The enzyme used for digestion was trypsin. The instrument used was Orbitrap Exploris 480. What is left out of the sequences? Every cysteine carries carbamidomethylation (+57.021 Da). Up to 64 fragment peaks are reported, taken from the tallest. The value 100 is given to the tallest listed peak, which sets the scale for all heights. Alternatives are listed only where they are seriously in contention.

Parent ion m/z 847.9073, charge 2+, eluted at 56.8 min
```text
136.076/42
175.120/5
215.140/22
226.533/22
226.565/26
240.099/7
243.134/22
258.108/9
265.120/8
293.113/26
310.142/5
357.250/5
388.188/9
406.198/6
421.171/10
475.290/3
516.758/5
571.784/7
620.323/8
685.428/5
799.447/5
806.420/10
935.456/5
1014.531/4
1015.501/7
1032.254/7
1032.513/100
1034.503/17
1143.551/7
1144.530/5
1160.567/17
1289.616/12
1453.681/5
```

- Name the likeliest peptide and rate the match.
  EIYEQPESVVNTMR (0.99)

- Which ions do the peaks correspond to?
  136.076: immonium Y, 175.120: y1, 215.140: a2, 240.099: internal-EQ-H2O, 243.134: b2, 258.108: internal-EQ, 265.120: internal-YE-CO, 293.113: internal-YE, 388.188: b3-H2O, 406.198: b3, 421.171: internal-YEQ, 516.758: y9^2, 571.784: y10-H2O^2, 620.323: y5, 806.420: y7, 935.456: y8, 1015.501: y9-NH3, 1032.513: y9, 1143.551: y10-NH3, 1160.567: y10, 1289.616: y11

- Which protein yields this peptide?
  glutamine--fructose-6-phosphate transaminase (isomerizing) (DAEQUDRAFT_763361, A0A165SEB3, Daedalea quercina), residues 336 to 349; the same sequence is also encoded elsewhere (other genes: 1).